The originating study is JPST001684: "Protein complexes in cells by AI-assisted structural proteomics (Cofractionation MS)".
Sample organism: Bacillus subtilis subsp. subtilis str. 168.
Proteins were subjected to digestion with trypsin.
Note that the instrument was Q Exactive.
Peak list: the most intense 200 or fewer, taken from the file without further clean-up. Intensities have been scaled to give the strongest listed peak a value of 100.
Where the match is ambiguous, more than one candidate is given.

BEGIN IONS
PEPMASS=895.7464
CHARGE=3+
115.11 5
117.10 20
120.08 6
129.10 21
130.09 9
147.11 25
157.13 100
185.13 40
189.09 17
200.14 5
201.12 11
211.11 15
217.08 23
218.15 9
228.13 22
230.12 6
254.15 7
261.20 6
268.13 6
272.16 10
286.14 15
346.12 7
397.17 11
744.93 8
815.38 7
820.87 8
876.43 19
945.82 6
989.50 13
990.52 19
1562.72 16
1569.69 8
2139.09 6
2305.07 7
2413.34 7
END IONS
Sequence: ALSEEGVEVMAMDIDEDKVNEYAK [90%]
Modifications: none
Formula: C113H181N27O44S2
Calculated monoisotopic mass: 2684.2197 Da
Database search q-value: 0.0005
From protein: Ktr system potassium uptake protein C (ktrC, P39760)
Taxon: Bacillus subtilis
Stretches of unproven order: A1-L2, E4-E8, V9-M10, M12-Y22
Assignments: 147.11 = y1, 218.15 = y2, 1569.69 = y13, 820.87 = y14 2+, 185.13 = b2, 272.16 = b3, 815.38 = b8, 129.10 = y1-H2O, 130.09 = y1-NH3, 200.14 = y2-H2O, 201.12 = y2-NH3, 254.15 = b3-H2O, 157.13 = a2, 189.09 = int(SE-CO), 217.08 = int(SE), 268.13 = int(EGV-H2O), 286.14 = int(EGV), 346.12 = int(SEE)